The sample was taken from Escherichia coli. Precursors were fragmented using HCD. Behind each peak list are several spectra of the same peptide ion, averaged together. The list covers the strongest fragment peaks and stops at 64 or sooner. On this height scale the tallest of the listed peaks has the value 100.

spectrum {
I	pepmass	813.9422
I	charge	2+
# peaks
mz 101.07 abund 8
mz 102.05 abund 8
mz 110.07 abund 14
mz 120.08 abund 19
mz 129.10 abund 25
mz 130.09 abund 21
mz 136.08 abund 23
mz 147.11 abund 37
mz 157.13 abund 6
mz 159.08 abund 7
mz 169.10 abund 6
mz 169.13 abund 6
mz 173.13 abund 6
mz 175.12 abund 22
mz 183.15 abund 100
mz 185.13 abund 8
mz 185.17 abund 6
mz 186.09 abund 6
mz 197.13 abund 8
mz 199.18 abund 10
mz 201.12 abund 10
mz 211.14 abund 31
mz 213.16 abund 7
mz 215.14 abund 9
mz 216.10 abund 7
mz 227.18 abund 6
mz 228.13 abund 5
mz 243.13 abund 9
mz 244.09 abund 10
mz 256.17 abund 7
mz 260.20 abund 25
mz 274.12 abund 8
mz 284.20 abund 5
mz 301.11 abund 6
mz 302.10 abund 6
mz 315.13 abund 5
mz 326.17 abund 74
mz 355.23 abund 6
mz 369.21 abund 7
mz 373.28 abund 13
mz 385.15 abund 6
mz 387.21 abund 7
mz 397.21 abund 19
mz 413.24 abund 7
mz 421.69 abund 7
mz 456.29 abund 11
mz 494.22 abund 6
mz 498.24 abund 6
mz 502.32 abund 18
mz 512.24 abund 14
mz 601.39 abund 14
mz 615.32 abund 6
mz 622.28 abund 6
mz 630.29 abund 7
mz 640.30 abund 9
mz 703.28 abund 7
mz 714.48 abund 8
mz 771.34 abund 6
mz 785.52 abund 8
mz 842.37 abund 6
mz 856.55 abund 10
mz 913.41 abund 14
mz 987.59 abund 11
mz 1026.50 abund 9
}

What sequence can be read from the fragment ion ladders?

Charge 2+ and m/z 813.9422 put the neutral mass of the precursor at 1625.870 Da.

The y series is read from the C-terminus and starts from water plus a proton (19.018):
y1 147.11: +128.09 = K
y2 260.20: +113.09 = L/I
y3 373.28: +113.08 = L/I
y4 502.32: +129.04 = E
y5 601.39: +99.07 = V
y6 714.48: +113.09 = L/I
y7 785.52: +71.04 = A
y8 856.55: +71.03 = A
y9 987.59: +131.04 = M
From the last y ion up to MH+: 639.29 = unidentified residues

b ladder from the N-terminus, baseline proton = 1.007:
b2 211.14: +210.13 = a gap that may be L/I + P (this step gives no order)
b3 326.17: +115.03 = D
b4 397.21: +71.04 = A
b5 512.24: +115.03 = a gap consistent with D
b6 640.30: +128.06 = Q
b7 771.34: +131.04 = M
b8 842.37: +71.03 = A
b9 913.41: +71.04 = A
b10 1026.50: +113.09 = L/I

Putting the steps together: <210.13>DA<115.03>QMAALVELLK. This is not a full sequence. Read L as L or I.

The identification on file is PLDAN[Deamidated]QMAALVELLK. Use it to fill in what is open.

210.13 Da is PL, whose residues add up to 210.137.
115.03 Da is N[Deamidated], whose residues add up to 115.027.
Calculated mass 1625.870 Da; observed 1625.870 Da.

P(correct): 0.99
Ions assigned:
  101.07 imm(Q)
  102.05 imm(E)
  129.10 y1-H2O
  130.09 y1-NH3
  147.11 y1
  157.13 int AL-CO
  183.15 a2
  185.13 int AL
  185.17 int LV-CO
  199.18 int LL-CO
  211.14 b2
  213.16 int LV
  215.14 int EL-CO
  216.10 int N[Deamidated]Q-CO
  227.18 int LL
  243.13 int EL
  244.09 int N[Deamidated]Q
  256.17 int AAL
  260.20 y2
  274.12 int MAA
  284.20 int ALV
  302.10 int DAN[Deamidated]
  315.13 int AN[Deamidated]Q
  326.17 b3
  355.23 int AALV
  369.21 a4
  373.28 y3
  387.21 int MAAL
  397.21 b4
  413.24 int ALVE
  494.22 b5-H2O
  502.32 y4
  512.24 b5
  601.39 y5
  622.28 b6-H2O
  640.30 b6
  714.48 y6
  771.34 b7
  785.52 y7
  842.37 b8
  856.55 y8
  913.41 b9
  987.59 y9
  1026.50 b10